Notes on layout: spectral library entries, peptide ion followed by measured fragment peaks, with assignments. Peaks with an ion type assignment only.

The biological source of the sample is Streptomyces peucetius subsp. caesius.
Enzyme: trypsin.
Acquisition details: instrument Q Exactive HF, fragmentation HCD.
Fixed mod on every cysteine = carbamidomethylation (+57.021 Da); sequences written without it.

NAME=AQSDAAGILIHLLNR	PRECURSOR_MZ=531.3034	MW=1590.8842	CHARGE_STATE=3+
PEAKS
110.072,21 "H immonium"
143.118,17 "int. GI-CO"
171.113,8 "int. GI"
172.109,8 "a2"
175.071,9 "int. SD-CO"
175.119,41 "y1"
183.076,66 "b2-NH3"
187.071,15 "int. DA"
200.103,60 "b2"
203.068,30 "int. SD"
242.149,17 "int. AGI"
251.150,13 "int. IH"
256.093,9 "int. SDA-H2O"
274.103,41 "int. SDA"
284.197,13 "int. GIL"
289.161,12 "y2"
313.187,10 "int. AAGI"
315.129,13 "int. DAAG"
326.698,32 "y5 2+"
364.235,16 "int. LIH"
383.242,10 "y6 2+"
384.152,16 "b4-H2O"
402.161,22 "b4"
402.246,24 "y3"
439.784,12 "y7 2+"
515.328,42 "y4"
524.834,16 "y9 2+"
560.349,11 "y10 2+"
595.870,11 "y11 2+"
652.391,100 "y5"
696.901,10 "y13 2+"
765.473,62 "y6"
878.558,73 "y7"
991.641,10 "y8"
1048.667,51 "y9"
1119.707,13 "y10"
Conf.: confident

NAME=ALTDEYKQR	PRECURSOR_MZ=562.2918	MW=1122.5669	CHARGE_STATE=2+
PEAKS
84.045,8 "E-H2O immonium"
84.081,12 "K-NH3 immonium"
86.097,57 "L/I immonium"
101.071,6 "Q immonium"
112.087,6 "R-NH3 immonium"
136.076,7 "Y immonium"
157.134,100 "a2"
175.119,27 "y1"
185.129,44 "b2"
217.082,11 "int. TD"
303.177,17 "y2"
346.125,8 "int. TDE"
353.187,11 "y5-H2O 2+"
419.709,7 "y6 2+"
431.274,14 "y3"
461.224,13 "y7-H2O 2+"
470.230,40 "y7 2+"
526.773,8 "y8 2+"
553.290,9 "precursor-H2O 2+"
594.337,30 "y4"
723.376,22 "y5"
838.403,32 "y6"
939.454,49 "y7"
Conf.: confident

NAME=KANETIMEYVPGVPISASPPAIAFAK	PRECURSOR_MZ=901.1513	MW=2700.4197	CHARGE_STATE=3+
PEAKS
197.128,8 "int. VP"
201.123,9 "y2-NH3"
211.144,35 "int. PI"
218.150,6 "y2"
254.150,42 "int. VPG"
261.090,6 "int. ME"
263.139,6 "int. YV"
266.150,8 "int. PPA"
280.166,12 "int. PIS-H2O"
282.182,9 "int. PAI"
298.176,23 "int. PIS"
351.202,15 "int. PGVP"
365.219,10 "y3"
369.213,8 "int. PISA"
379.234,13 "int. PPAI"
424.152,5 "int. MEY"
436.253,15 "y4"
450.271,13 "int. PPAIA"
456.245,16 "int. PISAS"
549.333,7 "y5"
597.337,7 "int. PPAIAF"
626.355,7 "y13-H2O 2+"
635.360,9 "y13 2+"
657.353,12 "b6"
717.424,12 "y7"
788.396,11 "b7"
814.484,100 "y8"
899.428,6 "b8-H2O"
917.438,29 "b8"
972.556,22 "y10"
1041.550,7 "b20 2+"
1059.584,68 "y11"
1080.507,32 "b9"
1161.554,8 "b10-H2O"
1162.542,7 "b10-NH3"
1172.649,9 "y12"
1179.569,69 "b10"
1269.722,72 "y13"
1333.631,13 "b12"
1432.720,27 "b13"
Conf.: confident

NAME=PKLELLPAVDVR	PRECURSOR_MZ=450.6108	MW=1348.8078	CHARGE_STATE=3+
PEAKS
141.102,15 "int. PA-CO"
158.093,5 "y1-NH3"
169.097,17 "int. PA"
175.119,25 "y1"
215.139,6 "int. LE-CO"
226.155,9 "b2"
243.134,10 "int. LE"
257.161,4 "y2-NH3"
268.166,4 "int. PAV"
274.187,100 "y2"
328.690,18 "y6 2+"
339.239,6 "b3"
356.219,7 "int. LEL"
383.192,14 "int. PAVD"
389.215,6 "y3"
484.313,7 "int. KLEL"
488.282,14 "y4"
553.371,7 "a5"
559.321,27 "y5"
581.367,16 "b5"
656.372,53 "y6"
666.455,3 "a6"
694.450,5 "b6"
Conf.: confident